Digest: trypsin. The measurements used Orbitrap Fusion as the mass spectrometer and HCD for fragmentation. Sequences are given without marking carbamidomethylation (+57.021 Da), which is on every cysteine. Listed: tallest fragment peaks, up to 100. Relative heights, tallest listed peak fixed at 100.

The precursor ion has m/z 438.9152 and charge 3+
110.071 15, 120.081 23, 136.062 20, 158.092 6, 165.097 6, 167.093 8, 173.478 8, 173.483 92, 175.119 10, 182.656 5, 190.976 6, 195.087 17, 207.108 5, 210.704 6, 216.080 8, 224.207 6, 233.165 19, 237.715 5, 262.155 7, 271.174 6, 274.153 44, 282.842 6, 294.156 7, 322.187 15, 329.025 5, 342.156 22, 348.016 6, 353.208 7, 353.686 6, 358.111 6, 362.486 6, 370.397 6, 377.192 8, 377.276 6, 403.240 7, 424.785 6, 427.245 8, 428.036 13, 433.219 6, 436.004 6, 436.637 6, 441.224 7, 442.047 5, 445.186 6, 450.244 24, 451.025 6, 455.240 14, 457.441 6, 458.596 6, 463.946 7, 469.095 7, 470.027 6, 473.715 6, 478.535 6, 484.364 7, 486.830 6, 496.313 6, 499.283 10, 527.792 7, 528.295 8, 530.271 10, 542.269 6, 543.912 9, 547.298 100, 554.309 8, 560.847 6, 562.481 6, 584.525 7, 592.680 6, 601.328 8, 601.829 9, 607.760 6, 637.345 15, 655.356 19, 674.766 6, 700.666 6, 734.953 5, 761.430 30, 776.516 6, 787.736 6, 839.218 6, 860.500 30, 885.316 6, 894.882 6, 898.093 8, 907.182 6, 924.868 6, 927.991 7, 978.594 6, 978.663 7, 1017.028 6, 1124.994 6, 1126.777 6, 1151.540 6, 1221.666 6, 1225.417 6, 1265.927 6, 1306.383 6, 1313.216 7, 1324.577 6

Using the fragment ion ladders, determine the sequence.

For precursor m/z 438.9152 and charge 3+: neutral mass 1313.724 Da.

y ions read from the C-terminal end; the starting point is water plus a proton (19.018):
y1 175.119: +156.101 = R
y2 322.187: +147.068 = F
y3 450.244: +128.057 = Q
y4 547.298: +97.054 = P
y6 761.430: +214.132 = a gap that could be L/I + T
y7 860.500: +99.070 = V
Remainder from the last y ion to MH+: 454.23 = a gap that this step does not resolve

The b ladder begins at 1.007 (a proton) and is read from the N-terminus:
b ion 455.240: +454.233 = a gap that this step does not resolve
b ion 554.309: +99.069 = V
b ion 655.356: +101.047 = T

From b 655.356, y 547.298 and the neutral mass: 113.08 = L/I

These singly charged ions give only part of the sequence: (454.233 Da)VTLPQFR. Any L could be I.

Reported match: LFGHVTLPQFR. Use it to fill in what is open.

454.233 = LFGH (calculated 454.233)
Calculated mass 1313.724 Da; observed 1313.724 Da.

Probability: 99%
Assigned peaks: y1 (175.119), y2 (322.187), y3 (450.244), y4 (547.298), y4^2 (274.153), y6 (761.430), y7 (860.500), y8^2 (499.283), y9^2 (527.792), y10^2 (601.328), b4 (455.240), b5 (554.309), b6 (655.356), y1-NH3 (158.092), y3-NH3 (433.219), y4-NH3 (530.271), b6-H2O (637.345), a2 (233.165), a4 (427.245), internal GHV (294.156), internal FGH (342.156), internal FGHV (441.224), imm(H) (110.071), imm(F) (120.081), y9^2 M+1 (528.295), y10^2 M+1 (601.829)